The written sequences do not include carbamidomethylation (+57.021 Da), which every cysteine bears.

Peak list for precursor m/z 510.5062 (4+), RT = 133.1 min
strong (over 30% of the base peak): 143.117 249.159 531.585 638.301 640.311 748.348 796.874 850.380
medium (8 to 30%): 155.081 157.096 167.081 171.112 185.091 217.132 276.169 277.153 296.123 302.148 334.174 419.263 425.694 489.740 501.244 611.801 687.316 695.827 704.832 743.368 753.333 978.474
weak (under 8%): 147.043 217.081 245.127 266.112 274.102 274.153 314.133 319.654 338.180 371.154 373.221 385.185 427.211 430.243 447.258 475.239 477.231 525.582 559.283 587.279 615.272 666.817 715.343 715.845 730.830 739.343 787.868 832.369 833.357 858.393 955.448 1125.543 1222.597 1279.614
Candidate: YLGLPSEGPFKPDHYRY - 99%
Modified residues: none
Chemical formula: C97H135N23O26
Mass error: +0.4 ppm
Matched intensity: 91%
Cleavages seen: 14 of 16
Precursor neutral mass: 2037.996 Da
Stretches of unproven order: Y1-L2, R16-Y17
Peak annotations:
y(2) 338.180
y(3) 501.244
y(4) 638.301
y(4) 2+ 319.654
y(5) 753.333
y(6) 850.380
y(6) 2+ 425.694
y(7) 978.474
y(7) 2+ 489.740
y(8) 1125.543
y(9) 1222.597
y(9) 2+ 611.801
y(10) 1279.614
y(10) 2+ 640.311
y(10) 3+ 427.211
y(11) 2+ 704.832
y(12) 2+ 748.348
y(13) 2+ 796.874
y(13) 3+ 531.585
b(2) 277.153
b(3) 334.174
b(4) 447.258
y(6)-H2O 832.369
y(6)-NH3 833.357
y(11)-H2O 2+ 695.827
y(12)-H2O 2+ 739.343
y(13)-H2O 2+ 787.868
a(2) 249.159
a(4) 419.263
int. LG-CO 143.117
int. GP 155.081
int. PS-CO 157.096
int. PS-H2O 167.081
int. LG 171.112
int. PS 185.091
int. SE 217.081
int. PF-CO 217.132
int. PF 245.127
int. SEG 274.102
int. FK 276.169
int. PSE-H2O 296.123
int. GPF 302.148
int. PSE 314.133
int. PSEG 371.154
int. PFK 373.221
int. GPFK 430.243
int. PSEGPF 615.272

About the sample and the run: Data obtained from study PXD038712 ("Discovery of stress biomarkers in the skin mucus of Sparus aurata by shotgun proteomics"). Species sampled: Sparus aurata. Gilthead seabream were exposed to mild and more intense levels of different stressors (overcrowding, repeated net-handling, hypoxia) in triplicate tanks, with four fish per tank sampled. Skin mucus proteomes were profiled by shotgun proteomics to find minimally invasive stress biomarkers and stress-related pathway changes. Experimental condition: material: skin mucus; treatment: hypoxia. The sample was digested using trypsin. MS used: Q Exactive.